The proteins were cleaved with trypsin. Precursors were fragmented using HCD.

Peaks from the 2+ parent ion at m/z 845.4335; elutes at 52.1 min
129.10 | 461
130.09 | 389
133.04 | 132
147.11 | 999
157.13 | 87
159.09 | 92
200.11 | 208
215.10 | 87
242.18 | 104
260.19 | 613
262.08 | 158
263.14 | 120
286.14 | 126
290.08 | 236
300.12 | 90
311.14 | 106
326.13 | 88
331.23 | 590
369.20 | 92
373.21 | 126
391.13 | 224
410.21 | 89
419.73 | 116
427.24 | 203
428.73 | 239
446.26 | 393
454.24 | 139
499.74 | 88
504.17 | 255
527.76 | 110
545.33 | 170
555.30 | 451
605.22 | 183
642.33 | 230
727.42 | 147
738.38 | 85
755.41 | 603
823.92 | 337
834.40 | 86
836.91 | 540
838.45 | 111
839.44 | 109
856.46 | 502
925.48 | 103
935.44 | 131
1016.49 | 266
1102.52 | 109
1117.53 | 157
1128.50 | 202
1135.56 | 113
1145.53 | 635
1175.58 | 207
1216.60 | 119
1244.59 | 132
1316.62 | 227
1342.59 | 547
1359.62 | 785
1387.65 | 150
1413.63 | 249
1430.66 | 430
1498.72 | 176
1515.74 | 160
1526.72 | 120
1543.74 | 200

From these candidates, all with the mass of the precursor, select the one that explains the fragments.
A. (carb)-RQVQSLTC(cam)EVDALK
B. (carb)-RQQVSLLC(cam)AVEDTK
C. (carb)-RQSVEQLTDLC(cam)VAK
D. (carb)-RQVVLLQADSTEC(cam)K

Option A. Count of matched b and y ions: 21 for A, 8 for B, 3 for C and 4 for D.

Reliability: confident, 99%
Annotation: 129.10 y1-18 | 130.09 y1-17 | 133.04 immonium C(cam) | 147.11 y1 | 200.11 b1 | 215.10 int VD | 242.18 y2-18 | 260.19 y2 | 262.08 int TC(cam) | 286.14 int VDA | 290.08 int C(cam)E | 311.14 b2-17 | 331.23 y3 | 391.13 int TC(cam)E | 410.21 b3-17 | 419.73 b7-18^2 | 427.24 b3 | 428.73 b7^2 | 446.26 y4 | 499.74 b8-18^2 | 504.17 int C(cam)EVD | 545.33 y5 | 555.30 b4 | 642.33 b5 | 727.42 a6 | 738.38 b6-17 | 755.41 b6 | 834.40 y7 | 836.91 prec-17^2 | 838.45 b7-18 | 839.44 b7-17 | 856.46 b7 | 935.44 y8 | 1016.49 b8 | 1117.53 a9 | 1128.50 b9-17 | 1135.56 y10 | 1145.53 b9 | 1216.60 a10 | 1244.59 b10 | 1342.59 b11-17 | 1359.62 b11 | 1413.63 b12-17 | 1430.66 b12 | 1515.74 a13 | 1526.72 b13-17 | 1543.74 b13